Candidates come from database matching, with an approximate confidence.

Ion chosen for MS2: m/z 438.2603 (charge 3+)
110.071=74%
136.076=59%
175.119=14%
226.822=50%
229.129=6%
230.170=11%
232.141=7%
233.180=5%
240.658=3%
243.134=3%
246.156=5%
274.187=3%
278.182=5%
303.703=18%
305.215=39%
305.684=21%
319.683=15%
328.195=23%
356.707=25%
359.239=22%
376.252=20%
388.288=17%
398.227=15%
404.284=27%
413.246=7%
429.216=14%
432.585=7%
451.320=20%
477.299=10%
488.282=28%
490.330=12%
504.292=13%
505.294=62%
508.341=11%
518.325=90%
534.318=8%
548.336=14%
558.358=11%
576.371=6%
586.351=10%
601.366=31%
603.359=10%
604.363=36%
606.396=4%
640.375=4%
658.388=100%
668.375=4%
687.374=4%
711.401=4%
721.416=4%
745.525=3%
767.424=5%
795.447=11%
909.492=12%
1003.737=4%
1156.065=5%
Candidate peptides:
1. (+304.21)-VNHGLELAR 99%
Matched intensity: 54%
Ion assignments: 658.388 = y6; 518.325 = b2; 110.071 = H immonium; 305.215 = intact tag; 601.366 = y5; 488.282 = y4; 404.284 = b1; 356.707 = b4^2+; 328.195 = b3^2+; 359.239 = y3; 398.227 = y7^2+; 319.683 = b3-NH3^2+; 175.119 = y1; 909.492 = y8; 490.330 = a2; 795.447 = y7; 413.246 = b5^2+; 432.585 = precursor-NH3^3+; 229.129 = y2-NH3; 246.156 = y2; 640.375 = y6-H2O; 243.134 = int LE

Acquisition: The protease used was trypsin. Spectra from Orbitrap Fusion Lumos.